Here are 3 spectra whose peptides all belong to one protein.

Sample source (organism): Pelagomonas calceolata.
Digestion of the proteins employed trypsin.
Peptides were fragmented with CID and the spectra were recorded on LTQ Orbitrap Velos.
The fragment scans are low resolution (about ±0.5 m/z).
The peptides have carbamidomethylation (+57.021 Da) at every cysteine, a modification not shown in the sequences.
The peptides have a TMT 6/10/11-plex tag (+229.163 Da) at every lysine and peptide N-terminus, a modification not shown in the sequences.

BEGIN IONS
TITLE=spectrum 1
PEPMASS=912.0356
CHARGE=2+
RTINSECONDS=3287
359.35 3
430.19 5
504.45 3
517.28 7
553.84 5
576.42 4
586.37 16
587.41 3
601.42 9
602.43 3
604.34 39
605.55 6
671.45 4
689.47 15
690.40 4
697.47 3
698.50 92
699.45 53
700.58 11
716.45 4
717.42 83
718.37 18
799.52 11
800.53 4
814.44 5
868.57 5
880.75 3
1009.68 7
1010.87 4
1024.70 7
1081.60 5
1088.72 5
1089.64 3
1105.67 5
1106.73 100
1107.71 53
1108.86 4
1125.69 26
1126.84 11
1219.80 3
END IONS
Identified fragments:
504.45	y2 +QK
601.42	y3 +P
698.50	y4 +P
799.52	y5 +T
1009.68	y7 +PL
1106.73	y8 +P
553.84	y8^2+
1219.80	y9 +L
697.47	y11^2+ +SS
430.19	b2 +EA
517.28	b3 +S
604.34	b4 +S
717.42	b5 +L
814.44	b6 +P
1024.70	b8 +PL
1125.69	b9 +T
1088.72	y8-H2O
586.37	b4-H2O
576.42	a4
689.47	a5
587.41	b4-H2O isotope
602.43	y3 isotope
699.45	y4 isotope
718.37	b5 isotope
800.53	y5 isotope
1010.87	y7 isotope
1107.71	y8 isotope
1126.84	b9 isotope
First choice: EASSLPPLTPPQK (confidence 99%)

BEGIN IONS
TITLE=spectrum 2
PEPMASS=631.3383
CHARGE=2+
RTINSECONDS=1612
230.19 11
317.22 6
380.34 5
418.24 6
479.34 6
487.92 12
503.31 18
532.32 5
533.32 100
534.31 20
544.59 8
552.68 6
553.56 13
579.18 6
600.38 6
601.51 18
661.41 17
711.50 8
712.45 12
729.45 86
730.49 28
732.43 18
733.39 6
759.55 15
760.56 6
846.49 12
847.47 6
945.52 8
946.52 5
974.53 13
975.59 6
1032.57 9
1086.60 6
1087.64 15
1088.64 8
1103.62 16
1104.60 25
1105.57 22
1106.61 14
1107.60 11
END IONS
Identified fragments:
601.51	y5
729.45	y6 +Q
945.52	y8 +TD
317.22	b1 +S
418.24	b2 +T
533.32	b3 +D
661.41	b4 +Q
732.43	b5 +A
846.49	b6 +N
974.53	b7 +Q
1087.64	b8 +L
711.50	y6-H2O
712.45	y6-NH3
534.31	b3 isotope
730.49	y6 isotope
733.39	b5 isotope
847.47	b6 isotope
975.59	b7 isotope
1088.64	b8 isotope
First choice: STDQANQLR (confidence 99%)

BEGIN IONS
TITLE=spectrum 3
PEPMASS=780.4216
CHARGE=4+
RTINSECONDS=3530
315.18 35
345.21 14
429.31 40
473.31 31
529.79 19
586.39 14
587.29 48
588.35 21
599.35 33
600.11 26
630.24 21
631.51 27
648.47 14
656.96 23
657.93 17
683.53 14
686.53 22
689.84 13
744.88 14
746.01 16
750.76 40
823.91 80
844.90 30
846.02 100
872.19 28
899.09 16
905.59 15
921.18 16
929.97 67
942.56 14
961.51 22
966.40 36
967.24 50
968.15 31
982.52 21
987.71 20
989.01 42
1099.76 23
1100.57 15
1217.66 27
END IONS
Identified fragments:
473.31	y2 +PK
429.31	y5^2+ +IDR
631.51	y9^2+
844.90	y18^3+
587.29	b3 +IED
529.79	b5^2+ +IK
586.39	b6^2+ +N
630.24	b7^2+ +S
686.53	b8^2+ +L
750.76	b9^2+ +Q
872.19	b11^2+ +QD
929.97	b12^2+ +D
315.18	a1
588.35	b3 isotope
First choice: IEDIKNSLQQDDAAM[Oxidation]DIDRPK (confidence 99%)

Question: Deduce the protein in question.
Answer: PCI domain-containing protein (PECAL_6P16550, A0A8J2SY68).

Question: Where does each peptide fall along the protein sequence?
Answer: STDQANQLR (342-350), EASSLPPLTPPQK (366-378), IEDIKNSLQQDDAAMDIDRPK (498-518).

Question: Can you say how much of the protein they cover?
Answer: 43 of 532 residues (8%).